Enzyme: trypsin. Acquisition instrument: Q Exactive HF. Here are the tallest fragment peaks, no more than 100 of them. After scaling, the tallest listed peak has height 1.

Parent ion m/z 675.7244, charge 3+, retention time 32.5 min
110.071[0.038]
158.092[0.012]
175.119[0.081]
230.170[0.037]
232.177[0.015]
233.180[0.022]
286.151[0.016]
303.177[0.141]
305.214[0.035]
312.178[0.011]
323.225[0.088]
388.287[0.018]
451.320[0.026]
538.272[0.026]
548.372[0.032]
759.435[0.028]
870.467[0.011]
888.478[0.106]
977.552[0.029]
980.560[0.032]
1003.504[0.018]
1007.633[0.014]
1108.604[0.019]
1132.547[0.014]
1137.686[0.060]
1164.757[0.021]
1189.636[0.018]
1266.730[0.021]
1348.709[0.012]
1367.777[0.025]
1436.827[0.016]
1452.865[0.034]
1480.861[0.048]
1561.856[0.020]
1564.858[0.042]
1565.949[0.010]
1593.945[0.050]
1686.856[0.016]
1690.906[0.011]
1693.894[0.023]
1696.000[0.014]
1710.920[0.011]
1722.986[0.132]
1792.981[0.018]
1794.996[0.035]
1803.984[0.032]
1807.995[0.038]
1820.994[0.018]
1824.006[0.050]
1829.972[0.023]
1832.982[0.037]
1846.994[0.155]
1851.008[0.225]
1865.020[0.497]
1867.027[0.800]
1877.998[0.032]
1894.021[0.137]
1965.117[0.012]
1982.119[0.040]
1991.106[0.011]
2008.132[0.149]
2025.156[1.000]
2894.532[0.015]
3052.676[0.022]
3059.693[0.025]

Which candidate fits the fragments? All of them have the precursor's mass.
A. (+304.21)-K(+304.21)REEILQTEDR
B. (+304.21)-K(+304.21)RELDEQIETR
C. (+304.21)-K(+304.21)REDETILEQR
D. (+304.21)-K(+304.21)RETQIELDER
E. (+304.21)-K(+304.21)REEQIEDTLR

It's C: (+304.21)-K(+304.21)REDETILEQR. In terms of matched b and y ions, the counts are 3 for A, 3 for B, 12 for C, 3 for D and 3 for E.

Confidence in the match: confident, 99%
Interpreted peaks:
* 2025.156 = prec
* 303.177 = y2
* 1722.986 = b9
* 888.478 = y7
* 175.119 = y1
* 1137.686 = b4
* 1593.945 = b8
* 1480.861 = b7
* 305.214 = whole tag
* 1452.865 = a7
* 759.435 = y6
* 1367.777 = b6
* 1266.730 = b5
* 1003.504 = y8
* 286.151 = y2-NH3
* 1132.547 = y9
* 158.092 = y1-NH3
* 870.467 = y7-H2O
* 1565.949 = a8